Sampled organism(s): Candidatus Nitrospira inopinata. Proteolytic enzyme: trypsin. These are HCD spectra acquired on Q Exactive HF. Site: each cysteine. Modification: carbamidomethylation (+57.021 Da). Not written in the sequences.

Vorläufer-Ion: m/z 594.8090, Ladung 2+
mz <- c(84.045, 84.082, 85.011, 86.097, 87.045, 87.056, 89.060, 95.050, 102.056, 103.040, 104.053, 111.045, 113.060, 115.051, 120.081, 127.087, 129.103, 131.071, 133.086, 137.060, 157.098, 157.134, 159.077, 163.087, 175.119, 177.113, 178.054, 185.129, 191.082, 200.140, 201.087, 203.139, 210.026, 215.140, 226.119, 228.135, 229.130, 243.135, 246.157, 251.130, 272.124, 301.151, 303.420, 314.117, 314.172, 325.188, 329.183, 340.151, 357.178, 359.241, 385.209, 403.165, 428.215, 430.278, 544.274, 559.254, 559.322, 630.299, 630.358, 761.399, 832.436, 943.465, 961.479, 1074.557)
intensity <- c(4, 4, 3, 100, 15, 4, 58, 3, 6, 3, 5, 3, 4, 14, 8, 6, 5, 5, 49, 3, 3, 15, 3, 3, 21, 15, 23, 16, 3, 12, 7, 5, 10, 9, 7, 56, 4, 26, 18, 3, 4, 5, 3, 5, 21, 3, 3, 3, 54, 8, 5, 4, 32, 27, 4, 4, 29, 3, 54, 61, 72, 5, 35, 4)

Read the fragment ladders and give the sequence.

Taking the precursor at m/z 594.8090 with its charge of 2+, we get a neutral mass of 1187.603 Da.

y ions read from the C-terminal end; the starting point is water plus a proton (19.018):
y1 175.119: +156.101 = R
y2 246.157: +71.038 = A
y3 359.241: +113.084 = L/I
y4 430.278: +71.037 = A
y5 559.322: +129.044 = E
y6 630.358: +71.036 = A
y7 761.399: +131.041 = M
y8 832.436: +71.037 = A
y9 961.479: +129.043 = E
y10 1074.557: +113.078 = L/I
Gap between the last y ion and the whole peptide (MH+): 114.05 = possibly N, or G + G

The b series is read from the N-terminus and starts from a proton (1.007):
b(n) 115.051: +114.044 = possibly N, or G + G
b(n) 228.135: +113.084 = L/I
b(n) 357.178: +129.043 = E
b(n) 428.215: +71.037 = A
b(n) 559.254: +131.039 = M
b(n) 630.299: +71.045 = A
b(n) 943.465: +313.166 = residues not identified by this step
End of the b ladder to MH+ - H2O: 227.14 = a mass that would fit A + R, or L/I + N, or Q + V

The steps fix [gap 114.044]LEAMAEALAR, where a mass stands for residues that they leave open. Any L could be I.

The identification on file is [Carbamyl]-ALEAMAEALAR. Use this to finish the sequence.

114.044: [Carbamyl]-A, 114.043 by calculation
Peptide mass: 1187.597 Da (calculated).

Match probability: 90%
Fragment matches:
84.045	imm(E-H2O)
86.097	imm(L/I)
87.056	a1
102.056	imm(E)
104.053	imm(M)
115.051	b1
157.134	internal AL-CO
175.119	y1
185.129	internal AL
200.140	a2
201.087	internal EA
215.140	internal LE-CO
228.135	b2
229.130	y2-NH3
243.135	internal LE
246.157	y2
272.124	internal AEA
314.172	internal LEA
329.183	a3
357.178	b3
359.241	y3
385.209	internal AEAL
403.165	internal EAMA
428.215	b4
430.278	y4
559.254	b5
559.322	y5
630.299	b6
630.358	y6
761.399	y7
832.436	y8
943.465	b9
961.479	y9
1074.557	y10